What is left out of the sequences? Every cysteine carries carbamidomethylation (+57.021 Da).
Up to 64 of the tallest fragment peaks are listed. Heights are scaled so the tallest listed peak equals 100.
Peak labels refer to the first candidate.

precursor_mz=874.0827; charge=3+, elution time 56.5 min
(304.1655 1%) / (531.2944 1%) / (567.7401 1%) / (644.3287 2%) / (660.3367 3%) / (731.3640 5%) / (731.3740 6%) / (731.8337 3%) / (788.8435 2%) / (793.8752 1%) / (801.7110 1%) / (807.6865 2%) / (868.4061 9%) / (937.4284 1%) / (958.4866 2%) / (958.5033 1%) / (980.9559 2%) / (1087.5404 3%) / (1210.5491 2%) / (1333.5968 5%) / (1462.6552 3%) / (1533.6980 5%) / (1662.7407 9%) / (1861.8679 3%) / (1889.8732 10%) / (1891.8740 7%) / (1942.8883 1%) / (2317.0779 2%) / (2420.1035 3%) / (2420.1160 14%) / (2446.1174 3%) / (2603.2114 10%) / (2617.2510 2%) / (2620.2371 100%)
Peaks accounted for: y2 = 304.1655 | y4 = 531.2944 | y5 = 660.3367 | y6 = 731.3640 | y8 = 958.5033 | y9 = 1087.5404 | y14 2+ = 793.8752 | y21 = 2420.1035 | y21 2+ = 1210.5491 | b13 = 1462.6552 | b13 2+ = 731.8337 | b14 = 1533.6980 | b15 = 1662.7407 | b17 = 1889.8732 | b18 2+ = 980.9559 | b21 = 2317.0779 | b22 = 2446.1174 | b18-H2O = 1942.8883 | a17 = 1861.8679 | precursor-NH3 3+ = 868.4061 | precursor = 2620.2371
Top hit: ISPEQDHQVNADQAENLAEQVER, fairly high, 90%
Modifications: none | Measured neutral mass: 2619.226 Da | Order not fixed by the main ion series: I1-S2, P3-V9, N10-Q13, N16-L17, Q20-V21

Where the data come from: The sample was digested using trypsin. Spectra were acquired on timsTOF HT.